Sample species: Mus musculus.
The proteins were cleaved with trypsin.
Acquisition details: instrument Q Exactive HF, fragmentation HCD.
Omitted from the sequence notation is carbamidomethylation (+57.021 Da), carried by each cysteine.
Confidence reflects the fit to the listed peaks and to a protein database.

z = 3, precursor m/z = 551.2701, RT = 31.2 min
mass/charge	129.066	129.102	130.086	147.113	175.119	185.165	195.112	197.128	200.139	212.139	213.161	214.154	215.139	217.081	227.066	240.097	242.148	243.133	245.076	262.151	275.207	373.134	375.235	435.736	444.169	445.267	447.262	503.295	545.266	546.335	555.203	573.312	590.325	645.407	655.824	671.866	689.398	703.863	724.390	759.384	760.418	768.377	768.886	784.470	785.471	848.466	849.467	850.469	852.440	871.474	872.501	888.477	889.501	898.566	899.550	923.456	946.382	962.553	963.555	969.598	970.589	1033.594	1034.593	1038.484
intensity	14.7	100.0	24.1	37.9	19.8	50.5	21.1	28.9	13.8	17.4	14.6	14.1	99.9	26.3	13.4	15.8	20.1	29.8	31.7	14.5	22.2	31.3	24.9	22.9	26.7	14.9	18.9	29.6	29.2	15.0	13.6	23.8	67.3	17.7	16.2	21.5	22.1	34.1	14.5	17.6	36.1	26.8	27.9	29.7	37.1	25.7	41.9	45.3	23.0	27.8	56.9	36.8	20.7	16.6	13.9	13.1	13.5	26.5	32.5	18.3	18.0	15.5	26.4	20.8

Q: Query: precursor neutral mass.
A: Taking the proton mass 1.00728 off the m/z and then multiplying by 3 gives 1650.788 Da.

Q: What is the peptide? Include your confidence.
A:
1) QLDEKDAM[+31.9898]VSQLSR, strong, 90%

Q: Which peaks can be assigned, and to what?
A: y5 = 590.325, y4 = 503.295, parent-H2O(3+) = 545.266, y3 = 375.235, y7 = 852.440, y6 = 689.398, y9 = 1038.484, b2 = 242.148, y1 = 175.119, y2 = 262.151, a2 = 214.154, b8-NH3 = 946.382, y8 = 923.456

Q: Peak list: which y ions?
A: y1, y2, y3, y4, y5, y6, y7, y8 and y9.

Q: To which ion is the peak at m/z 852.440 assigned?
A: m/z: 852.440 | Ion: y7 | Description: the last 7 residues (MVSQLSR), charge 1+